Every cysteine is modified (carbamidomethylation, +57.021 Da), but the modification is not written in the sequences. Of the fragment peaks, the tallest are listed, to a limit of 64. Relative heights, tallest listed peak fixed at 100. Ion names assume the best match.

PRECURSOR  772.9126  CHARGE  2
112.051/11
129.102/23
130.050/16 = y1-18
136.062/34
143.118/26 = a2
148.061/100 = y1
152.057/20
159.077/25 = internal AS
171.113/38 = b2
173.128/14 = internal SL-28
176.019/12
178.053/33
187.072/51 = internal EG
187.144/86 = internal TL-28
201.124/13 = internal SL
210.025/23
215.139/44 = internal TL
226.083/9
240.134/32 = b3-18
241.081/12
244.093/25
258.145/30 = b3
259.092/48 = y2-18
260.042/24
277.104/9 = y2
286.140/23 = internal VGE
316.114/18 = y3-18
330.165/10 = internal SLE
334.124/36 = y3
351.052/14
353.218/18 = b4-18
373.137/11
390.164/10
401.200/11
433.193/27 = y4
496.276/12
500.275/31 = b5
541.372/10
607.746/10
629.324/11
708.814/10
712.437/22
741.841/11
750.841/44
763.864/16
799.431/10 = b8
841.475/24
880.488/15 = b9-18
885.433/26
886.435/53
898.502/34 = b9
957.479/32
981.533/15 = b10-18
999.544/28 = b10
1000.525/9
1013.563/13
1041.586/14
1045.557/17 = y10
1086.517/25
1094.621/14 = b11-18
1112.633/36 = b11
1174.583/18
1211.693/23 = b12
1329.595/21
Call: VASLEGNKVTLVGEE
Confidence: almost certain
Chemical formula: C66H113N17O25
Monoisotopic mass: 1543.8094 Da
Error: +0.8 ppm
Intensity explained: 58%
Backbone bonds with an ion: 10 of 14
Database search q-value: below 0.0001
Protein: Xanthine phosphoribosyltransferase (xpt, Q99WJ1)
Protein's organism: Staphylococcus aureus
Observed mass: 1543.811 Da
Order not shown by the fragments: V1-A2, L4-E5, G6-K8

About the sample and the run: The specimen is from Staphylococcus aureus. The protease here was trypsin.